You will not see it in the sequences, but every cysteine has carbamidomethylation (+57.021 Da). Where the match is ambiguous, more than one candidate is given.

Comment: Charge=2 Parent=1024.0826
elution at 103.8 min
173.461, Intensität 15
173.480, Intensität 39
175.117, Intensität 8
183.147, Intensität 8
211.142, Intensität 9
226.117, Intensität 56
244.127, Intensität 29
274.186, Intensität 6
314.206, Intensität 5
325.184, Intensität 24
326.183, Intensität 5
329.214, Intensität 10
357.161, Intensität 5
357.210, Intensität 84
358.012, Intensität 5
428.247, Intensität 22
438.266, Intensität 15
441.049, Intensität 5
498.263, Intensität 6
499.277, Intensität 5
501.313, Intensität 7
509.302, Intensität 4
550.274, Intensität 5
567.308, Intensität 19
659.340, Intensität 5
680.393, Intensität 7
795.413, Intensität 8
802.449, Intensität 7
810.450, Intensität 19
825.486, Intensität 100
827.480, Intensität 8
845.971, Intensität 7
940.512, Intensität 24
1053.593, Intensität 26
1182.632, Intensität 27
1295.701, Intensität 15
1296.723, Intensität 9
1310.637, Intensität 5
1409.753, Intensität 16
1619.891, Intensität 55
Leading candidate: [+43.0058]-SLLAPLNLEIDPNIQVVR
Est. probability: 90%
Mods: carbamylation on the N-terminus | Elemental formula: C91H155N25O28 | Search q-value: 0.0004 | Measured neutral mass: 2046.151 Da | Stretches of unproven order: S1-L2, P5-L6, N7-L8, P12-I14, Q15-V16
Peak labels:
ion	m/z
y7	825.486
b3	357.210
b2-18	226.117
y14	1619.891
b2	244.127
y10	1182.632
y9	1053.593
y8	940.512
int(PLN)	325.184
b4	428.247
y14^2	810.450
int(PLNLE)	567.308
y12	1409.753
int(PLNL)	438.266
a3	329.214
int(PL)	211.142
y1	175.117
int(PL-28)	183.147
y4	501.313
y15^2	845.971
int(PLNLEI)	680.393
y2	274.186

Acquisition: Sample organism: Labeo rohita. Proteolysis was carried out with trypsin. Acquired on Orbitrap Fusion with HCD.